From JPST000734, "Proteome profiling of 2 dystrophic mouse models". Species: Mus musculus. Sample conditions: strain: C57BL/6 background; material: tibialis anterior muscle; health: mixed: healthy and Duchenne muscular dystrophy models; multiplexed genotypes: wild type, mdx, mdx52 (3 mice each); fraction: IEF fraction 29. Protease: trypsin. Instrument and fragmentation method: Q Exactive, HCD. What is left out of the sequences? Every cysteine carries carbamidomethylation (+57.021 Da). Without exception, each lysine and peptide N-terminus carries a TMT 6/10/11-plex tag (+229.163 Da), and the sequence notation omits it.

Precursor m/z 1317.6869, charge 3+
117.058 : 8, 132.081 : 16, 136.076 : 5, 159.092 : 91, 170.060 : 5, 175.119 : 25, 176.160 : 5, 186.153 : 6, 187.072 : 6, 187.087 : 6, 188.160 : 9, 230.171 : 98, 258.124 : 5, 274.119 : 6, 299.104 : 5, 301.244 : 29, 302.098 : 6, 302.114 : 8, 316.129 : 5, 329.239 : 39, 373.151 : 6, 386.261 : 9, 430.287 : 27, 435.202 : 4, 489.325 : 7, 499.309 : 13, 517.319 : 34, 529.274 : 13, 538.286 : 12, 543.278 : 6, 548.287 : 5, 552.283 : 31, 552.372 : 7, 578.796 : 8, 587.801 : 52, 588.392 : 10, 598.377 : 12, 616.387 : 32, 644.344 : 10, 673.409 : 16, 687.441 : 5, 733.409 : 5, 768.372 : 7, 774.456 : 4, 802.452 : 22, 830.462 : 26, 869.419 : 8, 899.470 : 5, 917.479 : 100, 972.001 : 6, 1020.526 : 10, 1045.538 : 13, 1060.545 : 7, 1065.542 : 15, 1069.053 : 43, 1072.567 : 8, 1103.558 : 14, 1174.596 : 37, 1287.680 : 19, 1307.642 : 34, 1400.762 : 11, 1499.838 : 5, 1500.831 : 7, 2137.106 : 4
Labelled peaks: 175.119 y1, 435.202 y3, 548.287 y4, 768.372 y6, 869.419 y7, 1065.542 y9, 1307.642 y12, 972.001 y15^2, 1020.526 y16^2, 2137.106 y17, 1069.053 y17^2, 329.239 b1, 430.287 b2, 517.319 b3, 616.387 b4, 673.409 b5, 802.452 b6, 917.479 b7, 1103.558 b8, 1174.596 b9, 1287.680 b10, 1400.762 b11, 1499.838 b12, 1060.545 y17-NH3^2, 499.309 b3-H2O, 598.377 b4-H2O, 899.470 b7-H2O, 301.244 a1, 489.325 a3, 588.392 a4, 774.456 a6, 187.072 int GE, 258.124 int WA, 274.119 int DW-CO, 302.098 int GED, 302.114 int DW, 316.129 int WE, 373.151 int DWA, 552.372 int PPK, 733.409 int PKYD, 830.462 int PPKYD, 136.076 imm(Y), 159.092 imm(W), 230.171 cleaved tag, 1500.831 b12+i
Match: VTSVGEDWAILVWEPPKYDGGQPVTGYLMER [99%]
Modified residues: only the fixed ones
Chemical formula: C176[13C]8H278N40[15N]2O52S
Explained intensity: 80%
Cleavages seen: 22 of 30
From protein: Myosin-binding protein C, fast-type (Mybpc2, Q5XKE0)
Organism: Mus musculus